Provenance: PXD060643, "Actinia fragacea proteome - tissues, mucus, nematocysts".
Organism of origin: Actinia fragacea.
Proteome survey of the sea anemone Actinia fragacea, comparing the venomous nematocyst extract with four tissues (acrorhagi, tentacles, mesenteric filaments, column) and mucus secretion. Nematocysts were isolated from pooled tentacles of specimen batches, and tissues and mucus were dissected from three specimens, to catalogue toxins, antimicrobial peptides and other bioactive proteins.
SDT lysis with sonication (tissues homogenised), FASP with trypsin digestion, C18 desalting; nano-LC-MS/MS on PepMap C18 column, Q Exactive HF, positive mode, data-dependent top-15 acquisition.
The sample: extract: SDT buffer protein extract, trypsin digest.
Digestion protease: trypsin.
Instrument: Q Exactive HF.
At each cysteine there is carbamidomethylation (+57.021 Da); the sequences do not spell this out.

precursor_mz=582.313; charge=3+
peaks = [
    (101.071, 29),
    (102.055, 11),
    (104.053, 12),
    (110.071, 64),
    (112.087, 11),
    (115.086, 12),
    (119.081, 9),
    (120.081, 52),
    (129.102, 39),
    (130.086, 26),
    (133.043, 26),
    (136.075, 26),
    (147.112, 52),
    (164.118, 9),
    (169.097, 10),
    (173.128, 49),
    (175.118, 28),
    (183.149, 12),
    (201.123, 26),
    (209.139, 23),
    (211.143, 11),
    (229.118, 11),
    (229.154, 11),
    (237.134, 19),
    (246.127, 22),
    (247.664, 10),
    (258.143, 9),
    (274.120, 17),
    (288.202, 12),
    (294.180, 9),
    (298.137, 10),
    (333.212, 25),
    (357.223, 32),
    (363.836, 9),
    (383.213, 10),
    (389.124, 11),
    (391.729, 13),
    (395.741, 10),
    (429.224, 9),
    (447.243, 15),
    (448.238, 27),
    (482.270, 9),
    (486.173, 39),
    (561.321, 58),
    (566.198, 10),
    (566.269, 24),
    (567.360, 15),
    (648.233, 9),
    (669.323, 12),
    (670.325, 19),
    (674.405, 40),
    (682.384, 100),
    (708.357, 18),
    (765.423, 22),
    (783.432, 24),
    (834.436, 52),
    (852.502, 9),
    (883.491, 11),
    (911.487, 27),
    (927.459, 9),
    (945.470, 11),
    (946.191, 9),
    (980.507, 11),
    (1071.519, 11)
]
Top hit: SIRPLDTQCIIDSVK
Match probability: 99%
Modifications: only the fixed ones
Chemical formula: C74H129N21O25S
Theoretical neutral mass: 1743.9189 Da
Intensity explained: 60%
Backbone bonds with an ion: 11 of 14
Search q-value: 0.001
Order not fixed by the main ion series: S1-I2, P4-L5, S13-V14
Fragment assignments:
ion	m/z
y1	147.112
y3	333.212
y4	448.238
y5	561.321
y6	674.405
y7	834.436
b2	201.123
b3	357.223
b5	567.360
b6	682.384
b7	783.432
b8	911.487
b9	1071.519
y1-H2O	129.102
y1-NH3	130.086
y2-NH3	229.154
y8-NH3	945.470
b7-H2O	765.423
b7-H2O++	383.213
b8-H2O++	447.243
a2	173.128
a8	883.491
int PL-CO	183.149
int PL	211.143
int LD	229.118
int CI-CO	246.127
int CI	274.120
int RPLD	482.270
immonium Q	101.071
immonium R-NH3	112.087
immonium C(cam)	133.043